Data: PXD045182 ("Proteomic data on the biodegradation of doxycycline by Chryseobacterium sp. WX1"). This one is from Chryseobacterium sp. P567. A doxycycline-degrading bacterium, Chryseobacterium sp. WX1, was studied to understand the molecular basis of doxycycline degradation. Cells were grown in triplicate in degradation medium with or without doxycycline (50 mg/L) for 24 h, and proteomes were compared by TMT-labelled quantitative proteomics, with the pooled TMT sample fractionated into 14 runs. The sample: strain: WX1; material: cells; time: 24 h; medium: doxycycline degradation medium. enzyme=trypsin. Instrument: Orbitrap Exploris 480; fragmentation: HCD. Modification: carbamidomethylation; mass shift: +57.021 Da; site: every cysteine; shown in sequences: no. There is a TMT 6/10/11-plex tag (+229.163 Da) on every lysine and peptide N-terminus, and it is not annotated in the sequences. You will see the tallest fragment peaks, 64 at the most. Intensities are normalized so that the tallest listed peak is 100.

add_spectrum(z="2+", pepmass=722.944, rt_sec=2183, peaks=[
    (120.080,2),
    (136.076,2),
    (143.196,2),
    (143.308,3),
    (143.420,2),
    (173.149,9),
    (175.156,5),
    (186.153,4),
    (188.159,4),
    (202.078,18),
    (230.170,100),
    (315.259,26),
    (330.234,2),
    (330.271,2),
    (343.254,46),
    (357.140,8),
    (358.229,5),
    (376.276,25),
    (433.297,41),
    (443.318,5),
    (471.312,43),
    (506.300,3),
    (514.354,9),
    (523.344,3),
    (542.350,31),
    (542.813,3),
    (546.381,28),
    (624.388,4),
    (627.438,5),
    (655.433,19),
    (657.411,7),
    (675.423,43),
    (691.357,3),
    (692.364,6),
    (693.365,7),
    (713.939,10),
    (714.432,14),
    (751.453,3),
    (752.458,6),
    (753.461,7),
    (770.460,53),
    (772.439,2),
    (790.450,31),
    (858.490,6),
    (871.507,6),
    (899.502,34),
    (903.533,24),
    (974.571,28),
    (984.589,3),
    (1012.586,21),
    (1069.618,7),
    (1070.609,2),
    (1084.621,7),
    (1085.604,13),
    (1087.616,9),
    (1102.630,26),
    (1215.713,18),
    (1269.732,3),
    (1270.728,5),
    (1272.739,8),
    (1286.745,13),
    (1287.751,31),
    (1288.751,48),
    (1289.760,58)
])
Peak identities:
cleaved tag	230.170
a1	315.259
b1	343.254
y1	376.276
y2	433.297
a2	443.318
b2	471.312
a3	514.354
b3	542.350
y8-H2O++	542.813
y3	546.381
a4	627.438
b4	655.433
y4-H2O	657.411
y4	675.423
parent-H2O++	713.939
parent-NH3++	714.432
b5	770.460
y5-H2O	772.439
y5	790.450
a6	871.507
b6	899.502
y6	903.533
y7	974.571
a7	984.589
b7	1012.586
y8-H2O	1084.621
y8-NH3	1085.604
y8	1102.630
First choice: LQALDELGK (high)
PTMs: only the fixed ones | Molecular formula: C59[13C]8H115N13[15N]2O19 | Intensity explained: 69% | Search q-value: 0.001